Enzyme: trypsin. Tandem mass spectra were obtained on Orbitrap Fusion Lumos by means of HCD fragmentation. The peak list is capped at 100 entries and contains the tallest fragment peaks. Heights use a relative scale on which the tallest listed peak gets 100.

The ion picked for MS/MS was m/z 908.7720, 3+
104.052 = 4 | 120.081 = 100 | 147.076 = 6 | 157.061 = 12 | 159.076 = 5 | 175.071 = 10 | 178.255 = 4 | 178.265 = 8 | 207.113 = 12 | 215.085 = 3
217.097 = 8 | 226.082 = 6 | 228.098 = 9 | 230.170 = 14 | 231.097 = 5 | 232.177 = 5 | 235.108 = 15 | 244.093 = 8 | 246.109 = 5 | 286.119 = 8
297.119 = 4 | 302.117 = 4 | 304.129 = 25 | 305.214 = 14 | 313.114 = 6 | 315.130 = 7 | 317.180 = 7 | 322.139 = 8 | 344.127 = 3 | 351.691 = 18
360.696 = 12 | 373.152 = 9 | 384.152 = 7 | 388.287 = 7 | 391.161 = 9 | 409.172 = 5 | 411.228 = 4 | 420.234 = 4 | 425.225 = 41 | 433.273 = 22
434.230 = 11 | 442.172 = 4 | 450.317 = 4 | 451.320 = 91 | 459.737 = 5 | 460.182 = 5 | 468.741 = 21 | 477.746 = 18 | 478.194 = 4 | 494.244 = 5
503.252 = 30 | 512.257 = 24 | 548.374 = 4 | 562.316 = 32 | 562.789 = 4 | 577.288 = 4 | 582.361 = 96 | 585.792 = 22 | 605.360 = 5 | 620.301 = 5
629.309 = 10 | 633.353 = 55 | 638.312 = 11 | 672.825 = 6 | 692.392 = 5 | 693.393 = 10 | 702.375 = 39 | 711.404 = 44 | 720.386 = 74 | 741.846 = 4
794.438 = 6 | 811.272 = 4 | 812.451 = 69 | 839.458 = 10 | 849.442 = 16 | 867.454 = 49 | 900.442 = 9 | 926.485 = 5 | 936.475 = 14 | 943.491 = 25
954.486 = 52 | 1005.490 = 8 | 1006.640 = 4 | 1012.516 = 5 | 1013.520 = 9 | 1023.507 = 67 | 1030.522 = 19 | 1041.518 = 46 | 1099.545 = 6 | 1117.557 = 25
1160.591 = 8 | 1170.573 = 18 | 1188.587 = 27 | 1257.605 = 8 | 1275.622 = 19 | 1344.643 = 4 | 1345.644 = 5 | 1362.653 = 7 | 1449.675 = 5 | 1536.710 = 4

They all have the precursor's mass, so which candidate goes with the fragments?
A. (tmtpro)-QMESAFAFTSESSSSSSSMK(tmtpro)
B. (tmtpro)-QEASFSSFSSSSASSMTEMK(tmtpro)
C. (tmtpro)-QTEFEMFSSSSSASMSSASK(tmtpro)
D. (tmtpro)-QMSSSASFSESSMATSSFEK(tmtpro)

B, which is (tmtpro)-QEASFSSFSSSSASSMTEMK(tmtpro).

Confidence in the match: 0.99
Peaks accounted for: 104.05 immonium M; 120.08 immonium F; 147.08 internal SS-CO; 157.06 internal SS-H2O; 159.08 internal AS; 175.07 internal SS; 207.11 internal SF-CO; 217.10 internal SF-H2O; 228.10 internal SSA-H2O; 231.10 internal TE; 235.11 internal SF; 246.11 internal SSA; 304.13 internal SFS-H2O; 305.21 whole tag; 322.14 internal SFS; 409.17 internal SFSS; 433.27 b1; 451.32 y1; 562.32 b2; 582.36 y2; 585.79 y8-H2O^2; 605.36 a3; 629.31 y9-H2O^2; 633.35 b3; 638.31 y9^2; 672.83 y10-H2O^2; 692.39 a4; 693.39 y3-H2O; 702.38 b4-H2O; 711.40 y3; 720.39 b4; 794.44 y4-H2O; 812.45 y4; 839.46 a5; 849.44 b5-H2O; 867.45 b5; 926.49 a6; 936.48 b6-H2O; 943.49 y5; 954.49 b6; 1012.52 y6-H2O; 1013.52 a7; 1023.51 b7-H2O; 1030.52 y6; 1041.52 b7; 1099.55 y7-H2O; 1117.56 y7; 1160.59 a8; 1170.57 b8-H2O; 1188.59 b8; 1257.61 b9-H2O; 1275.62 b9; 1344.64 b10-H2O; 1345.64 b10-H2O+i; 1362.65 b10; 1449.68 b11; 1536.71 b12